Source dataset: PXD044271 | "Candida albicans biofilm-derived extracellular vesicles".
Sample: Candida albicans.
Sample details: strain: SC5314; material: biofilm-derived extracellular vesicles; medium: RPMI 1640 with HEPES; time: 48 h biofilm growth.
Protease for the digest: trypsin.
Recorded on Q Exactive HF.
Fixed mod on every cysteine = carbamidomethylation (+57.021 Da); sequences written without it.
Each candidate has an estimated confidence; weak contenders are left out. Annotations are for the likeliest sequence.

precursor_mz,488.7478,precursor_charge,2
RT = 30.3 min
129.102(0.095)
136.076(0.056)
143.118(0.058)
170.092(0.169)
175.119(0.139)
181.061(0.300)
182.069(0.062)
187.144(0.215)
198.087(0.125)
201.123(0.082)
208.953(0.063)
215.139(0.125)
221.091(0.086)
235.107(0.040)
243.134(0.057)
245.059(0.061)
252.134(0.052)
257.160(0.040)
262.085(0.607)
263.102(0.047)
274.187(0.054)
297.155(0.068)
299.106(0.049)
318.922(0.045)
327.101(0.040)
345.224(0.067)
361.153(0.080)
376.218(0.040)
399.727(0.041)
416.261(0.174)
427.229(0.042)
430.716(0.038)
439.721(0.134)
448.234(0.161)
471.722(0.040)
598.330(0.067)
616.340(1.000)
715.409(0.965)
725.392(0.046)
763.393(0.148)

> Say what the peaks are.
616.340: y6, 715.409: y7, 262.085: b2, 416.261: y4, 175.119: y1, 198.087: b2-CH4SO, 361.153: b3, 297.155: b3-CH4SO, 345.224: y3, 598.330: y6-H2O, 245.059: b2-NH3, 274.187: y2, 257.160: y2-NH3

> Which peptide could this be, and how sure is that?
NM[Oxidation]VEAAAVR
Confidence: 0.99